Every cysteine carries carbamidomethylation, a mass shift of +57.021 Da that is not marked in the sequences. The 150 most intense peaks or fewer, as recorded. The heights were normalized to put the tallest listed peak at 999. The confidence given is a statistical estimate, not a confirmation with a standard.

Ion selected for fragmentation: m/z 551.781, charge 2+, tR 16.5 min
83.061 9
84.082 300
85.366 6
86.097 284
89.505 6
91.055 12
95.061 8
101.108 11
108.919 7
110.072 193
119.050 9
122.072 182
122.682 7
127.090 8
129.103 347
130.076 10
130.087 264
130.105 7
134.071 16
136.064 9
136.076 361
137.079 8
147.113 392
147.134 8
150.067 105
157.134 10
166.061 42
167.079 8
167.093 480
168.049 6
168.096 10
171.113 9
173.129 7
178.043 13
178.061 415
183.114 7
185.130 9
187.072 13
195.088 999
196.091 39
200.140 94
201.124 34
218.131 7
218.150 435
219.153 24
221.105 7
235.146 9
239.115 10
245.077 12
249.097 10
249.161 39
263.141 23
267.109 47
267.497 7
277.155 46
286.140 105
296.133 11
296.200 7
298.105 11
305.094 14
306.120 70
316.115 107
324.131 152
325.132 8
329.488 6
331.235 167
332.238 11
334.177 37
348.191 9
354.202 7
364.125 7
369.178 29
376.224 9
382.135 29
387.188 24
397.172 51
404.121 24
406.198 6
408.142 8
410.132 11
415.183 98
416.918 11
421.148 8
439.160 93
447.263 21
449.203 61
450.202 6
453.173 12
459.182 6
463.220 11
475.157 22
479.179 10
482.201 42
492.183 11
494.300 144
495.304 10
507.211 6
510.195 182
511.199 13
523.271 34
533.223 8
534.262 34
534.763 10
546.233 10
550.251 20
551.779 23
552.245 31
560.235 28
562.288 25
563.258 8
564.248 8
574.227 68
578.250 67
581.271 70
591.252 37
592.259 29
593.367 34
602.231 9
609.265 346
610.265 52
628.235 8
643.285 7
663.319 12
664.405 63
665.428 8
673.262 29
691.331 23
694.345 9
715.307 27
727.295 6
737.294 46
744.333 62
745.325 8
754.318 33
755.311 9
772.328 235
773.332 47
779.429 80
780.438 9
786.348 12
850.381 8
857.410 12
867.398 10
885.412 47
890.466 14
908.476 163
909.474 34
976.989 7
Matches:
1. GHEDAVYLAK (prob. 99%)
Modified residues: none | Chemical formula: C49H75N13O16 | Intensity explained: 81% | Cleavages seen: 9 of 9 | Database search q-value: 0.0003 | Taxon: Sordaria macrospora | Order not fixed by the main ion series: none
What each peak is: y1 +K (147.113) | y2 +A (218.150) | y3 +L (331.235) | y4 +Y (494.300) | y5 +V (593.367) | y6 +A (664.405) | y7 +D (779.429) | y8 +E (908.476) | y9++ +H (523.271) | b2 +GH (195.088) | b3 +E (324.131) | b4 +D (439.160) | b5 +A (510.195) | b6 +V (609.265) | b7 +Y (772.328) | b8 +L (885.412) | y1-H2O (129.103) | y1-NH3 (130.087) | y2-H2O (200.140) | y2-NH3 (201.124) | y8-H2O (890.466) | b3-H2O (306.120) | b4-H2O (421.148) | b5-H2O (492.183) | b6-H2O (591.252) | b7-H2O (754.318) | b8-H2O (867.398) | a2 (167.093) | a3 (296.133) | a5 (482.201) | a6 (581.271) | a7 (744.333) | prec++ (551.779) | internal-LA-CO (157.134) | internal-AV (171.113) | internal-LA (185.130) | internal-DA (187.072) | internal-VY-CO (235.146) | internal-HE-CO (239.115) | internal-ED (245.077) | internal-HE-H2O (249.097) | internal-YL-CO (249.161) | internal-VY (263.141) | internal-HE (267.109) | internal-YL (277.155) | internal-DAV (286.140) | internal-EDA-H2O (298.105) | internal-EDA (316.115) | internal-AVY (334.177) | internal-YLA (348.191) | internal-HED-H2O (364.125) | internal-VYL (376.224) | internal-HED (382.135) | internal-EDAV (415.183) | internal-AVYL (447.263) | internal-DAVY (449.203) | internal-HEDA (453.173) | K-NH3 immonium (84.082) | L/I immonium (86.097) | K immonium (101.108) | H immonium (110.072) | Y immonium (136.076) | y1-H2O 13C (130.105) | Y immonium 13C (137.079) | a2 13C (168.096) | b2 13C (196.091) | y2 13C (219.153) | b3 13C (325.132) | y3 13C (332.238) | internal-DAVY 13C (450.202) | y4 13C (495.304) | b5 13C (511.199) | b6-H2O 13C (592.259) | b6 13C (610.265) | b7 13C (773.332) | y7 13C (780.438) | y8 13C (909.474)

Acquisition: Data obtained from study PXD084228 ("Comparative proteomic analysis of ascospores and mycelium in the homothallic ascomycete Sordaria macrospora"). Species of origin: Sordaria macrospora. Sample details: genotype: wild type; medium: SWG medium. Digested with trypsin. The spectra come from Q Exactive HF, and fragmentation was by HCD.